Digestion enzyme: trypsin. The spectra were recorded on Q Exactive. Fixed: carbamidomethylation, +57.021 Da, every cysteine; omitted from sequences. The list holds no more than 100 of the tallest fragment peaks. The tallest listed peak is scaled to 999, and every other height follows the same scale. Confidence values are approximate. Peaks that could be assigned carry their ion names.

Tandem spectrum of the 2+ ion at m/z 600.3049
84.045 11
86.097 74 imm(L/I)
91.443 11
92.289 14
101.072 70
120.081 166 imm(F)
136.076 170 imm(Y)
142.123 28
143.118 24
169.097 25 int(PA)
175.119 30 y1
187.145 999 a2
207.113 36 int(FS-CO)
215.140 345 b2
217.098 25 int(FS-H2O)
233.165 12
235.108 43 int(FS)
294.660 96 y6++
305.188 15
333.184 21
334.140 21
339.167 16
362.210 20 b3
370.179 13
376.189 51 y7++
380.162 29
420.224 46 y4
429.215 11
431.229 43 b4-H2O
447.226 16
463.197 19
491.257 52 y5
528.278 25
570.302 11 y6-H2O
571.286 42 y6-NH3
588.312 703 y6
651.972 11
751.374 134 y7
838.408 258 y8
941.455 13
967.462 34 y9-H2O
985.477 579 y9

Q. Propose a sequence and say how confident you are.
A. TIFSYPASTGR
Match probability: 99%

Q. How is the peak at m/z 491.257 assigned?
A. Identity of m/z 491.257: y5 - the last 5 residues (ASTGR), charge 1+.

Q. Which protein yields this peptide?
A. Thioredoxin domain-containing protein (FUG_LOCUS343290, A0A4E9EDH4, Gibberella zeae), residues 184 to 194.

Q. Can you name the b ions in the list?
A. b2 and b3.

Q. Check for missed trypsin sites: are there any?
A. No site was missed.